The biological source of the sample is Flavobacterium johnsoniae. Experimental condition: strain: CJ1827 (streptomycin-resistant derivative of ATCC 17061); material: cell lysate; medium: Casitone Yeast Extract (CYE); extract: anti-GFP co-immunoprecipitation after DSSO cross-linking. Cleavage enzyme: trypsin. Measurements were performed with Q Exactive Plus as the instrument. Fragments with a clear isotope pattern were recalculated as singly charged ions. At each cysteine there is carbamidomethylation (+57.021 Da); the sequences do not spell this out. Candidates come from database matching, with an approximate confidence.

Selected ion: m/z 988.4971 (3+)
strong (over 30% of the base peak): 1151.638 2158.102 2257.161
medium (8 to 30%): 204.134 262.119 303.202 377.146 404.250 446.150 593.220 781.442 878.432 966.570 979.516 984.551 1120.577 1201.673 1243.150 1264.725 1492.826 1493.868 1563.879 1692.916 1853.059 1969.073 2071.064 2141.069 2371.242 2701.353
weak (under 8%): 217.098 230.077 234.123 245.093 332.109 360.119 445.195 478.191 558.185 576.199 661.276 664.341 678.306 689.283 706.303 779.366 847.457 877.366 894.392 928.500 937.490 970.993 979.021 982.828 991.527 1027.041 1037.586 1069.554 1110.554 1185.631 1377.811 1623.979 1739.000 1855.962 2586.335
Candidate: FNDTDIVSNTYEADLINAGKYTLTVGK via the M+1 peak, probability 0.99
PTMs: none
Calculated monoisotopic mass: 2961.4607 Da
Share of listed intensity explained: 78%
Precursor neutral mass: 2962.469 Da (M+1 peak)
Fragment matches: 204.13 [y2] | 303.20 [y3] | 404.25 [y4] | 781.44 [y7] | 966.57 [y9] | 1037.59 [y10] | 1151.64 [y11] | 1264.73 [y12] | 1377.81 [y13] | 1492.83 [y14] | 1563.88 [y15] | 1692.92 [y16] | 1855.96 [y17] | 928.50 [y17^2+] | 979.02 [y18^2+] | 2071.06 [y19] | 2158.10 [y20] | 2257.16 [y21] | 1185.63 [y22^2+] | 1243.15 [y23^2+] | 2586.34 [y24] | 2701.35 [y25] | 262.12 [b2] | 377.15 [b3] | 478.19 [b4] | 593.22 [b5] | 706.30 [b6] | 1027.04 [y19-H2O^2+] | 2141.07 [y20-NH3] | 1120.58 [y21-NH3^2+] | 245.09 [b2-NH3] | 360.12 [b3-NH3] | 576.20 [b5-NH3] | 689.28 [b6-NH3] | 234.12 [a2] | 678.31 [a6] | 230.08 [int(ND)] | 332.11 [int(DTD)] | 445.20 [int(DTDI)] | 446.15 [int(NDTD)] | 979.52 [y18^2+ isotope]